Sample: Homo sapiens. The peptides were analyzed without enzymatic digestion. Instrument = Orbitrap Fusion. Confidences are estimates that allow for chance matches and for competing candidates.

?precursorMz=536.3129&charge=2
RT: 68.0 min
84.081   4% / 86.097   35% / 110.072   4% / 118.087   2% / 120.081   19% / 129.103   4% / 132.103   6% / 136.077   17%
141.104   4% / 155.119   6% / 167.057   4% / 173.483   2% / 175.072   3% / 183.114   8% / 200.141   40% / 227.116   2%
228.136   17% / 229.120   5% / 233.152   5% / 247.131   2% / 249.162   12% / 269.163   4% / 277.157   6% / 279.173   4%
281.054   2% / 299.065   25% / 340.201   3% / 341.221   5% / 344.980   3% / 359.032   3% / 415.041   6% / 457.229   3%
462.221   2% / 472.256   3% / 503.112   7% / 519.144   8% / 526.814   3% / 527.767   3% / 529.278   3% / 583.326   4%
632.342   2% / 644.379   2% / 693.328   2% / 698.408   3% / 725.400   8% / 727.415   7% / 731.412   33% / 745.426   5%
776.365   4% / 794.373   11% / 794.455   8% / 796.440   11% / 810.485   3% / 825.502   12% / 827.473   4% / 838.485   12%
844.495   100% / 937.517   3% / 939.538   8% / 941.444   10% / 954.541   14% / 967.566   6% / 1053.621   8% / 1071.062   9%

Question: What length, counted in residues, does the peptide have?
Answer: Peptide length = 9 residues.

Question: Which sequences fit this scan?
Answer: {"NIISRLQEV": 0.99}

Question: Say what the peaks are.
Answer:
- 118.087: y1
- 247.131: y2
- 644.379: y5
- 731.412: y6
- 844.495: y7
- 228.136: b2
- 341.221: b3
- 825.502: b7
- 954.541: b8
- 229.120: y2-18
- 827.473: y7-17
- 937.517: b8-17
- 200.141: a2
- 86.097: imm. L/I

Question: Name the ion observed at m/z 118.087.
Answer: mz=118.087; ion=y1; description=the last residue (V), charge 1+

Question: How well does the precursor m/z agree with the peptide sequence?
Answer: The calculated m/z equals 536.3115; accordingly, the error equals +2.6 ppm.

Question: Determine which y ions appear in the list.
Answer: y1, y2, y5, y6 and y7.

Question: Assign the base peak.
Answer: The peak at m/z 844.495 is the ion y7, which here means the last 7 residues (ISRLQEV), charge 1+.